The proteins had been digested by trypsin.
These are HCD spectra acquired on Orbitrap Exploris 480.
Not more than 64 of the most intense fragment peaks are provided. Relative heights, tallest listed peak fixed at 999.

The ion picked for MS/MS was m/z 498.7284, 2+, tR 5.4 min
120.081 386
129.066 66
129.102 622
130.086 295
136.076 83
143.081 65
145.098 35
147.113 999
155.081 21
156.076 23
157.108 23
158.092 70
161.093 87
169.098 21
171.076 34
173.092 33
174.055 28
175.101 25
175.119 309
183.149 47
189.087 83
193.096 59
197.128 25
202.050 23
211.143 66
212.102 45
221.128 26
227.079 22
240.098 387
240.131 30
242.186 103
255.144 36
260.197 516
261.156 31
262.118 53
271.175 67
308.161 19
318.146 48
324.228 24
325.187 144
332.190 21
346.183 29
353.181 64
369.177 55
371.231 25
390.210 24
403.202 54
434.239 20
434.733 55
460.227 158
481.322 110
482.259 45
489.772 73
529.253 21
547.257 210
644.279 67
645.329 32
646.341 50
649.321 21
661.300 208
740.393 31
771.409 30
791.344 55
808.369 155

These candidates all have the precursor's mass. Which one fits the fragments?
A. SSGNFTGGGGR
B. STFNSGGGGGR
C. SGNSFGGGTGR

B, sequence STFNSGGGGGR. The matched b and y ions number 3 for A, 8 for B and 2 for C.

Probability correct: 0.99
Peak assignments: 175.119 is y1, 346.183 is y4, 403.202 is y5, 460.227 is y6, 547.257 is y7, 661.300 is y8, 808.369 is y9, 189.087 is b2, 157.108 is y1-H2O, 158.092 is y1-NH3, 644.279 is y8-NH3, 791.344 is y9-NH3, 171.076 is b2-H2O, 318.146 is b3-H2O, 161.093 is a2, 308.161 is a3, 120.081 is immonium F